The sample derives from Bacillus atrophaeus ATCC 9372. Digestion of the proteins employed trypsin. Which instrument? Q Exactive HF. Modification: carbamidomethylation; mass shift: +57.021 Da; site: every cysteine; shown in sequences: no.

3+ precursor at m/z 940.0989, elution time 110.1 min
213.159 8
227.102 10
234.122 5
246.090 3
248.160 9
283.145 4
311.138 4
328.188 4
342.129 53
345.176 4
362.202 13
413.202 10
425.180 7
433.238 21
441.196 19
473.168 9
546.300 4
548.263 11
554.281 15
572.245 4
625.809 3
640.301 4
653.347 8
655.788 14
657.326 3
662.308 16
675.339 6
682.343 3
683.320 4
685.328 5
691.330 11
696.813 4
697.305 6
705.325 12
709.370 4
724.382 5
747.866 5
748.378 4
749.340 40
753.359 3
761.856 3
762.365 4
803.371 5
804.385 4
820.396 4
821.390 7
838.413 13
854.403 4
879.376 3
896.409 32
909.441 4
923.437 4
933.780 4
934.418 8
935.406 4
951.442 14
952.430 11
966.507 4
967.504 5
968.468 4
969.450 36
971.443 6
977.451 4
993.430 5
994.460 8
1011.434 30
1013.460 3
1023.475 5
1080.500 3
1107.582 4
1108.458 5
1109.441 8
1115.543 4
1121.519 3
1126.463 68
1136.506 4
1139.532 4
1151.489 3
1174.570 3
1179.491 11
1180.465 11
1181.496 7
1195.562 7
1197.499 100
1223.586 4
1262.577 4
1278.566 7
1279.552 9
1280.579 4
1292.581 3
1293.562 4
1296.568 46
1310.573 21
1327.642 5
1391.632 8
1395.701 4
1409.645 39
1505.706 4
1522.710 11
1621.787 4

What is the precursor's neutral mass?
With 1.00728 as the proton mass, (m/z − 1.00728) × 3 = 2817.275 Da.

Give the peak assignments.
248.160 (y2+); 362.202 (y3+); 433.238 (y4+); 548.263 (y5+); 662.308 (y6+); 749.340 (y7+); 896.409 (y8+); 1011.434 (y9+); 1126.463 (y10+); 1197.499 (y11+); 1296.568 (y12+); 675.339 (b6+); 838.413 (b7+); 969.450 (b8+); 1310.573 (b11+); 655.788 (b11++); 1409.645 (b12+); 705.325 (b12++); 1522.710 (b13+); 761.856 (b13++); 1621.787 (b14+); 345.176 (y3-NH3+); 879.376 (y8-NH3+); 993.430 (y9-H2O+); 1108.458 (y10-H2O+); 1109.441 (y10-NH3+); 1179.491 (y11-H2O+); 1180.465 (y11-NH3+); 1278.566 (y12-H2O+); 1279.552 (y12-NH3+); 803.371 (y15-H2O++); 657.326 (b6-H2O+); 820.396 (b7-H2O+); 821.390 (b7-NH3+); 951.442 (b8-H2O+); 952.430 (b8-NH3+); 1391.632 (b12-H2O+); 696.813 (b12-NH3++); 1505.706 (b13-NH3+); 753.359 (b13-NH3++); 934.418 (prec-NH3+++); 213.159 (int VL); 227.102 (int PE); 283.145 (int FY-CO); 311.138 (int FY); 328.188 (int DVL); 342.129 (int PED); 425.180 (int NFY); 441.196 (int PEDV); 473.168 (int MPED); 554.281 (int PEDVL); 653.347 (int PEDVLV)

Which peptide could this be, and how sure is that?
EKGVNFYMPEDVLVADDFSNDANTK (near certain)